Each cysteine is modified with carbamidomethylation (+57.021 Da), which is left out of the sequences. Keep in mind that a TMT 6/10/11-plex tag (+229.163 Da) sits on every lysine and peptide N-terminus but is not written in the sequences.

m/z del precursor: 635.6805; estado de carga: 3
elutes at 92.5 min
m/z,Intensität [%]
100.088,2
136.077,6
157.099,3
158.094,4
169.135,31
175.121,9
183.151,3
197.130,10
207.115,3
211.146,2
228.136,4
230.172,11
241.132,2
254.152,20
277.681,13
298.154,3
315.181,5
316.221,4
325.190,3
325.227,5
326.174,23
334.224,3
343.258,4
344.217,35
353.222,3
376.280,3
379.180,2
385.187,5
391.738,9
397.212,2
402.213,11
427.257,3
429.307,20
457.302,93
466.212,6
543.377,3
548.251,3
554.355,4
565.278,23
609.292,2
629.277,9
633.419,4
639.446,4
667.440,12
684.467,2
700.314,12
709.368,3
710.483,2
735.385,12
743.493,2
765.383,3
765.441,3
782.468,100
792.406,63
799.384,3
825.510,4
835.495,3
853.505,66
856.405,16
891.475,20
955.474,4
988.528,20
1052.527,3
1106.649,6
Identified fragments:
y1 175.121
y3 379.180
y4 466.212
y5 629.277
y6 700.314
y7 799.384
y8 856.405
y9 955.474
y10 1052.527
b1 344.217
b2 457.302
b3 554.355
b4 667.440
b5 782.468
b6 853.505
b9 1106.649
y1-NH3 158.094
y3-CH4SO 315.181
y4-CH4SO 402.213
y5-CH4SO 565.278
y7-CH4SO 735.385
y8-CH4SO 792.406
y9-CH4SO 891.475
y10-CH4SO 988.528
b5-NH3 765.441
b6-H2O 835.495
a1 316.221
a2 429.307
a4 639.446
a6 825.510
VG internal 157.099
PV-CO internal 169.135
LP-CO internal 183.151
PV internal 197.130
LP internal 211.146
GVA internal 228.136
PVG internal 254.152
APVG internal 325.190
PLD internal 326.174
PVGV internal 353.222
PLDA internal 397.212
imm Y 136.077
tag ion 230.172
Rank 1: NLPLDAPVGVAYSGM[+15.9949]R
P(correct): 0.99
PTMs: oxidation on M15
Precursor error: +8.8 ppm
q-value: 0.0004
Protein: Methylenetetrahydrofolate reductase (Dhaf_0077, B8FY41)
Protein positions: 351-366
Measured neutral mass: 1904.020 Da
Order not fixed by the main ion series: G14-M15

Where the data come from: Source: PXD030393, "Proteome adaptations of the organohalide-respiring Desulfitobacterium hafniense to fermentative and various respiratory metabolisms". The analysed material came from Desulfitobacterium hafniense DCB-2. Sample details: strain: DCB-2; material: cells; extract: OFF-Gel peptide fraction; fraction: 06. Digested with trypsin. MS/MS on Orbitrap Fusion Lumos, fragmentation by HCD.